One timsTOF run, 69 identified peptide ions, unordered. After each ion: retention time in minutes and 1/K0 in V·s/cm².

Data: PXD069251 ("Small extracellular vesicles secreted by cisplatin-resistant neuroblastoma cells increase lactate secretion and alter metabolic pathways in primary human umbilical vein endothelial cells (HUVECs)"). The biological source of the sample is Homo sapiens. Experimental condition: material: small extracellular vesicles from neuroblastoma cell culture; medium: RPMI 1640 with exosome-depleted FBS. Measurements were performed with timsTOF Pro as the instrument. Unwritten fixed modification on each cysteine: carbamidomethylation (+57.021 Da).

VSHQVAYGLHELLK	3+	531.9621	25.6	0.832
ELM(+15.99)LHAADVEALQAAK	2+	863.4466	30.3	1.098
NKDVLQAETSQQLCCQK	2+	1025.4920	18.8	1.163
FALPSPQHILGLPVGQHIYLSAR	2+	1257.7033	46.6	1.320
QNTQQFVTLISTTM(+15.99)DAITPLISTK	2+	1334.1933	56.5	1.378
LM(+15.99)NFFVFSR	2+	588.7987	42.1	0.905
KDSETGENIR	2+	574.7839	9.0	0.865
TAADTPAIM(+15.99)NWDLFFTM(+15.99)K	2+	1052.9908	51.2	1.177
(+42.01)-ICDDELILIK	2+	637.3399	46.9	0.987
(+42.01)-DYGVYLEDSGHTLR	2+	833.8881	33.1	1.128
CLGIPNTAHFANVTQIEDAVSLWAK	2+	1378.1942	54.0	1.378
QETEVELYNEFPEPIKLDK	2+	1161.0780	42.0	1.270
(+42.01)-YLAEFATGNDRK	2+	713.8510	32.5	0.998
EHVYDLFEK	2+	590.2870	27.0	0.906
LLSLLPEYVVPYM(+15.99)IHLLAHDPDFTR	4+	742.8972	55.4	0.949
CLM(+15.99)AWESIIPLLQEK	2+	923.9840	56.0	1.132
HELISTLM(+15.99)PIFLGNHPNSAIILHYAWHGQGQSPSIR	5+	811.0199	44.1	1.011
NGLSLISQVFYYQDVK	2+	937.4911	52.2	1.166
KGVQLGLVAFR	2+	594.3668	32.4	0.935
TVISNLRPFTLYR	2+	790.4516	37.3	1.106
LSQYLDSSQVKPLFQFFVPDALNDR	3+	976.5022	55.5	1.010
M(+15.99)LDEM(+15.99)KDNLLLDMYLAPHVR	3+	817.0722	42.3	1.044
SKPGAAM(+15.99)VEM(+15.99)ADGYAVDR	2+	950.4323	17.0	1.103
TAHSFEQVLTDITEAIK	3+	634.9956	53.0	0.869
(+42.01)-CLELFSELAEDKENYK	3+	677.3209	49.1	0.933
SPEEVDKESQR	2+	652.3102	7.8	0.911
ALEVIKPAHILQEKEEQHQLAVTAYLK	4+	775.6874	34.5	1.005
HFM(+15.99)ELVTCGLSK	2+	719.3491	23.6	0.996
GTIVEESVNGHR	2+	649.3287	13.1	0.960
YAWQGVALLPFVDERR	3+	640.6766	48.5	0.942
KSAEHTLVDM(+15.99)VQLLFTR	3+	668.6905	43.4	0.870
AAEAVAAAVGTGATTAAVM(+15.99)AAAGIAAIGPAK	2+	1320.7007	51.4	1.386
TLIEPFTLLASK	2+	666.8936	49.7	0.959
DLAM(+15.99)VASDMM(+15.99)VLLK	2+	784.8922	54.6	1.089
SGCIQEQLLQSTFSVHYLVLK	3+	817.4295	49.7	1.029
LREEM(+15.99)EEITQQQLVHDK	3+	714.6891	18.1	0.936
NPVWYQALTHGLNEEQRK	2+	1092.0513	34.0	1.283
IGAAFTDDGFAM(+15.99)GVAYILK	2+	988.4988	52.6	1.165
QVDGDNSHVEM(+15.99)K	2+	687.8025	8.9	0.979
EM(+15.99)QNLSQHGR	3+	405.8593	8.8	0.721
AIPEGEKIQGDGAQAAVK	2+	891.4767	17.1	1.144
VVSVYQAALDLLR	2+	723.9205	56.3	1.069
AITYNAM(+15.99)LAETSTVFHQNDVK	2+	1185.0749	32.2	1.273
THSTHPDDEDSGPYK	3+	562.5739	7.8	0.785
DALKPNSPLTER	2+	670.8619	18.1	0.957
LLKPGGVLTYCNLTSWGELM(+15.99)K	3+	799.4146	43.6	0.941
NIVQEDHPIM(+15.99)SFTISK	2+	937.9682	28.8	1.126
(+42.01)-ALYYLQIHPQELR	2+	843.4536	42.4	1.133
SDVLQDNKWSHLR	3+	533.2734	21.5	0.805
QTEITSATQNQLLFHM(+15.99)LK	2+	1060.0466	32.7	1.254
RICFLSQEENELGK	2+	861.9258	28.6	1.069
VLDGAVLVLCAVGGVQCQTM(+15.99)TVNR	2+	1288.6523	50.4	1.309
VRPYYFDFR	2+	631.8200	30.1	0.945
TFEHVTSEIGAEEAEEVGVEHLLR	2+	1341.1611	40.8	1.323
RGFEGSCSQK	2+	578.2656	8.8	0.864
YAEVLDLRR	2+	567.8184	22.7	0.915
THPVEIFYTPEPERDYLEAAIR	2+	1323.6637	41.5	1.311
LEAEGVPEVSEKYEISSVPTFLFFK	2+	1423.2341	53.4	1.381
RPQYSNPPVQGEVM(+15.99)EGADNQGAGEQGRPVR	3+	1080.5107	17.1	1.048
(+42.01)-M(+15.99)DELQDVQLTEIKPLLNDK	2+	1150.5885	47.4	1.318
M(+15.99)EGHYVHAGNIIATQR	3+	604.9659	14.8	0.852
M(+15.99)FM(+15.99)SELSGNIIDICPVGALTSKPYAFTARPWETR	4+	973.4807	49.8	1.155
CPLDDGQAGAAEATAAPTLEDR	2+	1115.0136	28.5	1.200
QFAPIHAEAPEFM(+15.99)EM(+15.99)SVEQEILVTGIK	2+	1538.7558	45.9	1.400
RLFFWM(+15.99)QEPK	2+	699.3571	32.7	0.993
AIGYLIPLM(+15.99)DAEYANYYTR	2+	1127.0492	49.1	1.240
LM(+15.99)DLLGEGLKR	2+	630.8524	26.5	0.962
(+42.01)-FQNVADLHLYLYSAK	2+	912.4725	47.6	1.176
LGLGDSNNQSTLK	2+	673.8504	20.0	0.968